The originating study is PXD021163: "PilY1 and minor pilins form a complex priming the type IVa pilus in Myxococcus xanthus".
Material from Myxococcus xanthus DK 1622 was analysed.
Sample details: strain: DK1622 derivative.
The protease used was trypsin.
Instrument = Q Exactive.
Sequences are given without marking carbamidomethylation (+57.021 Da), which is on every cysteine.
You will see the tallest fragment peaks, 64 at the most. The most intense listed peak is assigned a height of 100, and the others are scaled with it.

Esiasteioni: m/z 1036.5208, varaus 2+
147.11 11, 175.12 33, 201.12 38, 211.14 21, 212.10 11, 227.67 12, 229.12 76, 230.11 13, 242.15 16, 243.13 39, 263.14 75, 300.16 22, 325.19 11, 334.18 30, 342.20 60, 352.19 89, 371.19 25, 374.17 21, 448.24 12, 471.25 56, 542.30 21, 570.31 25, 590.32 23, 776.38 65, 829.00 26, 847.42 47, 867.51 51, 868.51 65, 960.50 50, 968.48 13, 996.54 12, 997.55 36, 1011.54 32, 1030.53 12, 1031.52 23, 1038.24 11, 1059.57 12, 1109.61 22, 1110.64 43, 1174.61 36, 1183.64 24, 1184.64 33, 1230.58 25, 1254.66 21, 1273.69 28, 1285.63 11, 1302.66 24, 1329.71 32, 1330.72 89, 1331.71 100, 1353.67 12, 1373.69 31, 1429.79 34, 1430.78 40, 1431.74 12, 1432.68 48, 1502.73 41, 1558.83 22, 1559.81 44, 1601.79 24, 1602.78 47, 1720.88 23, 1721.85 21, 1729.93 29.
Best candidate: DLLEVEAQDVLAGEAATEAK, probability 0.99
Formula: C88H146N22O35
Theoretical neutral mass: 2071.0321 Da
Precursor mass error: -2.4 ppm
Explained intensity: 33%
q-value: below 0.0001
Protein: DUF4340 domain-containing protein (MXAN_0446, Q1DF57)
Species: Myxococcus xanthus
Order not shown by the fragments: D1-L2, G13-E14, T17-A19
Peak identities: 147.11 -> y1 +K, 448.24 -> y4 +TEA, 590.32 -> y6 +AA, 776.38 -> y8 +GE, 847.42 -> y9 +A, 960.50 -> y10 +L, 1059.57 -> y11 +V, 1174.61 -> y12 +D, 1302.66 -> y13 +Q, 1373.69 -> y14 +A, 1502.73 -> y15 +E, 1601.79 -> y16 +V, 229.12 -> b2 +DL, 342.20 -> b3 +L, 471.25 -> b4 +E, 570.31 -> b5 +V, 1285.63 -> y13-NH3, 201.12 -> a2, 242.15 -> internal-LAG, 300.16 -> internal-VEA, 371.19 -> internal-LAGE